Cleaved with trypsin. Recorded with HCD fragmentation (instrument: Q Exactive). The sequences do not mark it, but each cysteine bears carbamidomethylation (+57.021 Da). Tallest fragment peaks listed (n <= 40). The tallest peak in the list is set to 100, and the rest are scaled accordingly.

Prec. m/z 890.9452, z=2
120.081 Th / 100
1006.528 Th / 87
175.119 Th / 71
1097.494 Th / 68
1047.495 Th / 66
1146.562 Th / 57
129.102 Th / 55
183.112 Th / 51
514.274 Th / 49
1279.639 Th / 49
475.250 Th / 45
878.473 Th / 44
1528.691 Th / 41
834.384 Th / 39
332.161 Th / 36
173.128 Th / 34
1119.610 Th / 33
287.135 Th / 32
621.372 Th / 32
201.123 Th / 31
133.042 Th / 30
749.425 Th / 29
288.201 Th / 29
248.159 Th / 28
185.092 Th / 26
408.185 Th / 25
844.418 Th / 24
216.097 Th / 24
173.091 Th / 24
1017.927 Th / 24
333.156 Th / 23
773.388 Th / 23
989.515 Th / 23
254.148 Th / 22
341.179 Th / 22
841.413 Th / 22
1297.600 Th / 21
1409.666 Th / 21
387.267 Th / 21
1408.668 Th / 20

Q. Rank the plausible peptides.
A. VTATECIQEQSFVIR (very strong)

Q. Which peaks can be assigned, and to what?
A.
m/z 120.081: imm(F)
m/z 1006.528: y8
m/z 175.119: y1
m/z 183.112: b2-H2O
m/z 1279.639: y10
m/z 878.473: y7
m/z 173.128: a2
m/z 1119.610: y9
m/z 621.372: y5
m/z 201.123: b2
m/z 133.042: imm(C(cam))
m/z 749.425: y6
m/z 288.201: y2
m/z 216.097: internal-QS
m/z 173.091: internal-TA
m/z 989.515: y8-NH3
m/z 254.148: b3-H2O
m/z 841.413: y14(2+)
m/z 1409.666: y11 iso1
m/z 387.267: y3
m/z 1408.668: y11

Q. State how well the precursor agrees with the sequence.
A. Theory gives m/z 890.9485; the error is then -3.8 ppm.

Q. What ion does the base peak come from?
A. The identity of the m/z 120.081 peak is imm(F): the immonium ion of phenylalanine.

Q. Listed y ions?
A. y1, y2, y3, y5, y6, y7, y8, y9, y10, y11 and y14.

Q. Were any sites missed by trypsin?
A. No site was missed.